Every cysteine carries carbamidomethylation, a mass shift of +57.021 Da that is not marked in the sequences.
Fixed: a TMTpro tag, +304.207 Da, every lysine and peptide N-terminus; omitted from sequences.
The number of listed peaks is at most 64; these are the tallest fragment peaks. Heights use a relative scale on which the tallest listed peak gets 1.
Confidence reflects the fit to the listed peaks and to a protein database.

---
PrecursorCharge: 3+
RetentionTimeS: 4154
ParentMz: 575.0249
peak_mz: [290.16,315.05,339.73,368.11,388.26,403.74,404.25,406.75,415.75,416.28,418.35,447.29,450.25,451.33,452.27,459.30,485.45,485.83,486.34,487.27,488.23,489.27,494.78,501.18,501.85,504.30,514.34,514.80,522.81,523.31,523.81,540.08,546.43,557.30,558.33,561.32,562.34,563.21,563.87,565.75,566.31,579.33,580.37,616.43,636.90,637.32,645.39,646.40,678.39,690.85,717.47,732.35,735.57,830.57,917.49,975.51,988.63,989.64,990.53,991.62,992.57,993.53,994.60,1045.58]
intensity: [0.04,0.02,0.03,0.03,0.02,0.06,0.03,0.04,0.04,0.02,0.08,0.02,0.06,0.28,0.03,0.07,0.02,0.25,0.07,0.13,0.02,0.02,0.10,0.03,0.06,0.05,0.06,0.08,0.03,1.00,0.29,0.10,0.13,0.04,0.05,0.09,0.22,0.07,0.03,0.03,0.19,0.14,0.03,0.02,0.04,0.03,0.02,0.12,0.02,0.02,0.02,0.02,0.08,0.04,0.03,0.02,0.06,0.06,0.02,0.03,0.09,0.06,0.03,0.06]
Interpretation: LPTTLSAGVQK
Certainty: almost certain
Modifications: only the fixed ones
Molecular formula: C65[13C]14H137N15[15N]4O22
Error: -0.5 ppm
Matched intensity: 55%
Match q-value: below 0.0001
From protein: Cell division protein FtsI [Peptidoglycan synthetase] (KY5_3356, A0A291QA99)
Position in protein: 242-252
Measured neutral mass: 1722.053 Da
Order not shown by the fragments: P2-T3, T4-L5
Annotation: 403.74 (y5²⁺); 415.75 (b5²⁺); 418.35 (b1); 451.33 (y1); 452.27 (y1+i); 459.30 (b6²⁺); 485.83 (b7-H2O²⁺); 494.78 (b7²⁺ or y7-H2O²⁺); 523.31 (b8²⁺); 561.32 (y2-H2O); 562.34 (y2-NH3); 563.21 (y2-NH3+i); 579.33 (y2); 580.37 (y2+i); 616.43 (b3); 636.90 (b10²⁺); 678.39 (y3); 735.57 (y4); 830.57 (b5); 917.49 (b6); 988.63 (b7); 1045.58 (b8)

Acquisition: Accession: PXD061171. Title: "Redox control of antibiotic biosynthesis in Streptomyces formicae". The biological material was derived from Streptomyces formicae. Sample details: material: whole-cell biomass; medium: SFM agar; time: 5 days growth. Enzymatic digestion was performed using trypsin. Instrument: Orbitrap Eclipse, CID. Expect fragment mass errors of up to 0.5 m/z.